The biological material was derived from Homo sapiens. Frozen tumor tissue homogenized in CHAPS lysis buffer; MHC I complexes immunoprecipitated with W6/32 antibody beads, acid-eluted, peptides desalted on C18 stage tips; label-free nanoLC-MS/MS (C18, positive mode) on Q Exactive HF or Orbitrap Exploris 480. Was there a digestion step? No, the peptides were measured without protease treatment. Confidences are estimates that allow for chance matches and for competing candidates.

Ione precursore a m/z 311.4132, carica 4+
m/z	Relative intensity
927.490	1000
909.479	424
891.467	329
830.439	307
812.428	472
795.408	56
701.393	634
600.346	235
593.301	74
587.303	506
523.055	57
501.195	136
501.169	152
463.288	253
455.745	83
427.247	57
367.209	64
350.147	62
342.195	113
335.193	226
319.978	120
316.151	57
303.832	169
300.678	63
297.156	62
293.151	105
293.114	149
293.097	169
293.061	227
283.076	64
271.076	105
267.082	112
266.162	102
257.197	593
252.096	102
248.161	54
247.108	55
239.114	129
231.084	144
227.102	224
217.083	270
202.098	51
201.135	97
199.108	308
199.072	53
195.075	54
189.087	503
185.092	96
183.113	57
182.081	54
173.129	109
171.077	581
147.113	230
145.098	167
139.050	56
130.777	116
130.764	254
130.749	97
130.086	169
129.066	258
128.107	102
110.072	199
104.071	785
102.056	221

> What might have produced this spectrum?
VTDPETHKSTK [very high, 99%]

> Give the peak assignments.
- y8, 927.490
- y6, 701.393
- y7-H2O, 812.428
- y8-H2O, 909.479
- y7, 830.439
- y4, 463.288
- y5, 600.346
- y1, 147.113
- y3, 335.193
- imm E, 102.056
- imm H, 110.072
- y1-NH3, 130.086
- y6-H2O²⁺, 342.195
- a2, 173.129
- int. PETHK, 593.301
- int. THK, 367.209
- y5²⁺, 300.678
- b3, 316.151
- b2-H2O, 183.113
- y2, 248.161